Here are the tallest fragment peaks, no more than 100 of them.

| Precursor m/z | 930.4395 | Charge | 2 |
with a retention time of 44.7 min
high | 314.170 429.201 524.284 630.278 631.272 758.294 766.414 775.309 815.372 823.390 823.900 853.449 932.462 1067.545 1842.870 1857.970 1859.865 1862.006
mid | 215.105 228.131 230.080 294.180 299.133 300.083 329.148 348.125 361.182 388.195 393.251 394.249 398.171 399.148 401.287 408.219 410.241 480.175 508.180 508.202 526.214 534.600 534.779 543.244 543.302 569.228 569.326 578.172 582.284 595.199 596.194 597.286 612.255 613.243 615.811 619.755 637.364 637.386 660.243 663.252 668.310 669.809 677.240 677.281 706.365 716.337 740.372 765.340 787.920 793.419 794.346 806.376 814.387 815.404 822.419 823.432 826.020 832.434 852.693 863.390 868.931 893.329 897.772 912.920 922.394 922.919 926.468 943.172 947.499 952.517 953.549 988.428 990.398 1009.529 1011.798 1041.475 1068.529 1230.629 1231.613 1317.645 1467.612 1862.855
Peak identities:
y(2) +FK	294.180
y(3) +V	393.251
y(4) +M	524.284
y(5) +L	637.364
y(6) +E	766.414
y(7) +S	853.449
y(8) +V	952.517
y(9) +D	1067.545
y(10) +Y	1230.629
y(10)^2	615.811
y(11) +S	1317.645
y(12)^2 +N	716.337
y(14)^2 +VD	823.390
b(2) +DV	215.105
b(3) +V	314.170
b(4) +D	429.201
b(5) +N	543.244
b(6) +S	630.278
b(13)	1467.612
y(13)-17^2	765.340
y(14)-18^2	814.387
b(5)-17	526.214
b(6)-18	612.255
b(6)-17	613.243
b(9)-17	990.398
p	1859.865
internal VDN	329.148
internal DNSY	480.175
Matches:
1) DVVDNSYDVSELMVFK: 0.99
Chemical formula: C82H126N18O29S | Precursor error: -0.8 ppm | Matched intensity: 39% | Cleavages seen: 13 of 15 | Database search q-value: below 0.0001 | Organism: Caulobacter vibrioides | Measured neutral mass: 1858.864 Da

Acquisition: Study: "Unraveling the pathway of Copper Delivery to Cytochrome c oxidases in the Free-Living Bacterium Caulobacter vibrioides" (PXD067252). This one is from Caulobacter vibrioides NA1000. Conditions of this sample: strain: NA1000; material: whole cells. The enzyme used for digestion was trypsin. The instrument used was timsTOF Pro.